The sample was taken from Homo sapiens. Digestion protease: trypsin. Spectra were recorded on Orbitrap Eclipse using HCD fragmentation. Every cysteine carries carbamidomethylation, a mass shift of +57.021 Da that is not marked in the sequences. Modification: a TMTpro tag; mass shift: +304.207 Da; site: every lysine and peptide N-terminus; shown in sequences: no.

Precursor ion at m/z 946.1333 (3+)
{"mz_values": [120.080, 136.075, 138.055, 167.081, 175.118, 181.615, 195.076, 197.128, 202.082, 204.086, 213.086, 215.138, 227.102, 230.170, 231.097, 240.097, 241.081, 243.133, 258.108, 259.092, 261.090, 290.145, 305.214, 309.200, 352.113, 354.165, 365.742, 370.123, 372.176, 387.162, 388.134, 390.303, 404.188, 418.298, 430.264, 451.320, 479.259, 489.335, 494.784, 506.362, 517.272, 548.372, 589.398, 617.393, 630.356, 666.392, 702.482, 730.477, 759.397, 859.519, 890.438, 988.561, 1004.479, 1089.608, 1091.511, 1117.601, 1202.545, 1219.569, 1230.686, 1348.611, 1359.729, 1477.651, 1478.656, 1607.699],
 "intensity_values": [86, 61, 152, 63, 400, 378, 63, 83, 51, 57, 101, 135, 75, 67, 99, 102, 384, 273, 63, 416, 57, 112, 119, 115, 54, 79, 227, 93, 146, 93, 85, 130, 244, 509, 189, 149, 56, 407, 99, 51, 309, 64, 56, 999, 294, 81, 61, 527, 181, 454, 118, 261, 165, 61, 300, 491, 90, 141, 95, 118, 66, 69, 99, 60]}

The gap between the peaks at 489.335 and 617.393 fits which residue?
gap=128.058; residue=glutamine (Q); residue mass=128.059

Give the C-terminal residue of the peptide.
R = arginine.

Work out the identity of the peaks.
y1+ +R (175.118); y2+ +D (290.145); y3+ +N (404.188); y4+ +L (517.272); y5+ +L (630.356); y6+ +E (759.397); y7+ +M (890.438); y8+ +N (1004.479); y9+ +S (1091.511); y10+ +Q (1219.569); y11+ +E (1348.611); y12+ +E (1477.651); b1+ +I (418.298); b2+ +A (489.335); b3+ +Q (617.393); b4+ +L (730.477); b5+ +E (859.519); b6+ +E (988.561); b7+ +E (1117.601); b8+ +L (1230.686); b9+ +E (1359.729); y3-NH3+ (387.162); y10-NH3+ (1202.545); a1+ (390.303); a3+ (589.398); a4+ (702.482); a7+ (1089.608); internal SN (202.082); internal LE-CO (215.138); internal EE-CO (231.097); internal EQ-H2O (240.097); internal EE-H2O (241.081); internal LE (243.133); internal EQ (258.108); internal EE (259.092); internal ME (261.090); internal LEE-H2O (354.165); internal EEE-H2O (370.123); internal LEE (372.176); internal EEE (388.134); intact tag (305.214); y12+ iso1 (1478.656)

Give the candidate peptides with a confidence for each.
IAQLEEELEEEQSNMELLNDR
ID confidence: 0.99